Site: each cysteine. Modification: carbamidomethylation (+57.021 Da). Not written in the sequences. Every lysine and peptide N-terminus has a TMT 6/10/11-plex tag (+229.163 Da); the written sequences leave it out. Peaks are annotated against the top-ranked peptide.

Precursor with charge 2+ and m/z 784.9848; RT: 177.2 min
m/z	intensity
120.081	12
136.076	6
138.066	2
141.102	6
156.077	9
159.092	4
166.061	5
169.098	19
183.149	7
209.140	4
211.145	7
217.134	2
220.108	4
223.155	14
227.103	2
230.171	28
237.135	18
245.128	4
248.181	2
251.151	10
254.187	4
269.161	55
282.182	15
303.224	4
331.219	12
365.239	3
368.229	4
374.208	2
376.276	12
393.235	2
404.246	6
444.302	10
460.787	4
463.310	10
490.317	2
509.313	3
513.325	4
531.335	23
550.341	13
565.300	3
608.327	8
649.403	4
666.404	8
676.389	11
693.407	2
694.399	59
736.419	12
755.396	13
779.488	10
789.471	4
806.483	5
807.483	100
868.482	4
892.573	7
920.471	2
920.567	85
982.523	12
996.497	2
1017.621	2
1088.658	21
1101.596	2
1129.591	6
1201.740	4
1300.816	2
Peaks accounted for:
269.161 y2
368.229 y3
649.403 y6
331.219 b1
444.302 b2
531.335 b3
694.399 b4
807.483 b5
920.567 b6
1017.621 b7
1088.658 b8
1201.740 b9
1300.816 b10
251.151 y2-H2O
513.325 b3-H2O
676.389 b4-H2O
789.471 b5-H2O
303.224 a1
666.404 a4
779.488 a5
892.573 a6
141.102 int(PA-CO)
169.098 int(PA)
183.149 int(LP-CO)
209.140 int(VH-CO)
211.145 int(LP)
237.135 int(VH)
282.182 int(LPA)
136.076 imm Y
230.171 intact tag
Possible sequences:
1. TLSYLLPAIVHI, probability 0.99
PTMs: only the fixed ones
Chemical formula: C73[13C]4H126N15[15N]O18
Calculated monoisotopic mass: 1567.9541 Da
Mass error: +0.6 ppm
Share of listed intensity explained: 74%
Backbone bonds with an ion: 10 of 11
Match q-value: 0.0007
Termini: one end was not made by the enzyme

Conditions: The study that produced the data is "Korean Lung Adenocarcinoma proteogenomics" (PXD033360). Sample origin: Homo sapiens. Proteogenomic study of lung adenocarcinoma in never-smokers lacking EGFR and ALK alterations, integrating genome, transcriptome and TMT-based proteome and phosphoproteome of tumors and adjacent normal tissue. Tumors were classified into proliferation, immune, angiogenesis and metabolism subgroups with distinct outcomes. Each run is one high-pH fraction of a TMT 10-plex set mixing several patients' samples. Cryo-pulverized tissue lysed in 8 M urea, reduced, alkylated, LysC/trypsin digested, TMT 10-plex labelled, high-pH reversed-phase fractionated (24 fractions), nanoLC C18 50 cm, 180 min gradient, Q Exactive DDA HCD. Conditions of this sample: material: lung tissue; clinical group: never-smoker lung adenocarcinoma without EGFR or ALK alteration; extract: tryptic peptides, high-pH reversed-phase fraction, global proteome; fraction: 6. Peptides were generated by digestion with trypsin. Tandem mass spectra were obtained on Q Exactive by means of HCD fragmentation.